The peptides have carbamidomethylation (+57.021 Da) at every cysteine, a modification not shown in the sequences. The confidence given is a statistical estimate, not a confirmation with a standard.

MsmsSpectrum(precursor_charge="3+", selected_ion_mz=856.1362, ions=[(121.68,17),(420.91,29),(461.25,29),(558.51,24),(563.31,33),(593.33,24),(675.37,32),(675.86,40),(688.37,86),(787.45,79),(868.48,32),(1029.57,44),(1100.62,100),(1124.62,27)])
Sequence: LTRPLSAEQQAATVAELVQVSAQR (good, 90%)
PTMs: none
Calculated monoisotopic mass: 2565.3875 Da
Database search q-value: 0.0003
Neutral mass: 2565.387 Da
Peak labels: y(4) = 461.25; b(13)-H2O^2+ = 675.37; b(13)-NH3^2+ = 675.86; y(6) = 688.37; y(7) = 787.45; b(8) = 868.48; y(9) = 1029.57; y(10) = 1100.62; b(10) = 1124.62

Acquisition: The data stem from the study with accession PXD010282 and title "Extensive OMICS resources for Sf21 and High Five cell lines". Species in the dataset: Spodoptera frugiperda and Trichoplusia ni. enzyme=trypsin. Peaks come from MaxQuant's processed lists, in which most multiply charged fragments are given as 1+.